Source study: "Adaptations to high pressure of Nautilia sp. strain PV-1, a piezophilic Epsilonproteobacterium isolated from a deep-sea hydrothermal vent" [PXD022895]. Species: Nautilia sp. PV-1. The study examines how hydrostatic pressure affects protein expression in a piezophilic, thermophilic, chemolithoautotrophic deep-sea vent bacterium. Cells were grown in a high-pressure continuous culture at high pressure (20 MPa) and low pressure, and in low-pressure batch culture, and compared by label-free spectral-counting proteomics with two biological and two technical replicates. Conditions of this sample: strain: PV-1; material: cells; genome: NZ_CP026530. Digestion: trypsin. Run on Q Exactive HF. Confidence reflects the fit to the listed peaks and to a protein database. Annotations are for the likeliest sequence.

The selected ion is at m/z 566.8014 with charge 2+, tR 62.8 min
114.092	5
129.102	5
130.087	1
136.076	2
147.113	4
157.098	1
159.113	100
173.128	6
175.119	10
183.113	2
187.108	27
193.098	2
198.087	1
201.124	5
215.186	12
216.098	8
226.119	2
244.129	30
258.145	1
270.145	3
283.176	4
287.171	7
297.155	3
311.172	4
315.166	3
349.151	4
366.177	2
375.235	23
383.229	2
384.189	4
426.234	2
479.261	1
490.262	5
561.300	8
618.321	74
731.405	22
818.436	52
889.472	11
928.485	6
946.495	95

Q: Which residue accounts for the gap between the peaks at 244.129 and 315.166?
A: Delta = 71.037; match: alanine (A) (residue mass 71.037).

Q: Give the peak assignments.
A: 175.119 y1 +R, 375.235 y3 +SI, 490.262 y4 +D, 561.300 y5 +A, 618.321 y6 +G, 731.405 y7 +L, 818.436 y8 +S, 889.472 y9 +A, 946.495 y10 +G, 187.108 b2 +SV, 244.129 b3 +G, 315.166 b4 +A, 928.485 y10-H2O, 226.119 b3-H2O, 297.155 b4-H2O, 384.189 b5-H2O, 159.113 a2, 287.171 a4, 129.102 internal VG-CO, 157.098 internal VG, 173.128 internal SL-CO, 183.113 internal SL-H2O, 198.087 internal GAS-H2O, 201.124 internal SL, 216.098 internal GAS, 258.145 internal SLG

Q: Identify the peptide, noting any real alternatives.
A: SVGASLGADSIR
Confidence in the match: 99%